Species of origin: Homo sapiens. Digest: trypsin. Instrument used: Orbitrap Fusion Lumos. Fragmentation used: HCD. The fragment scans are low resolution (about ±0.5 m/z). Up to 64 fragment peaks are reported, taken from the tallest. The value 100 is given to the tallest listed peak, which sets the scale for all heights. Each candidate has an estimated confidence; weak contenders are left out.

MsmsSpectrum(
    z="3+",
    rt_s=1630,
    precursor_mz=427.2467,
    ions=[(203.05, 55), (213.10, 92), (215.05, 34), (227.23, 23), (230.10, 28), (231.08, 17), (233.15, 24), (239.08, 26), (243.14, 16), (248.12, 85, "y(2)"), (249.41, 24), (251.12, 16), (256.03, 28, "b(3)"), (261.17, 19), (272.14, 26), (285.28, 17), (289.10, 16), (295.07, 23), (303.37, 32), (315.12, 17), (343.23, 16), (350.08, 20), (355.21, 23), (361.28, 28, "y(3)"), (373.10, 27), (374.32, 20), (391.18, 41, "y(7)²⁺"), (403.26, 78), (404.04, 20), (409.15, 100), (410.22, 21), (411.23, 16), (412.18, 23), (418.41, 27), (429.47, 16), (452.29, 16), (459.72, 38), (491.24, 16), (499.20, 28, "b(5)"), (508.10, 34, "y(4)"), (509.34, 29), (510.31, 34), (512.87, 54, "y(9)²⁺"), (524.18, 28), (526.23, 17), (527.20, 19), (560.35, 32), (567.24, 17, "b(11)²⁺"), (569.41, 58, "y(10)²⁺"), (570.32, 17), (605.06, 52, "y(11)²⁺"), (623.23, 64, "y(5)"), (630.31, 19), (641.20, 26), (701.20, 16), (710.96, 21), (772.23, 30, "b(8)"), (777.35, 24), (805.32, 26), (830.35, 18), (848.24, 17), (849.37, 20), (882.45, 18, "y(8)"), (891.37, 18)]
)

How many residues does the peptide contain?
The peptide is 12 residues long.

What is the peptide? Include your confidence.
AALK[Methyl]TASDFITK
Match probability: 0.90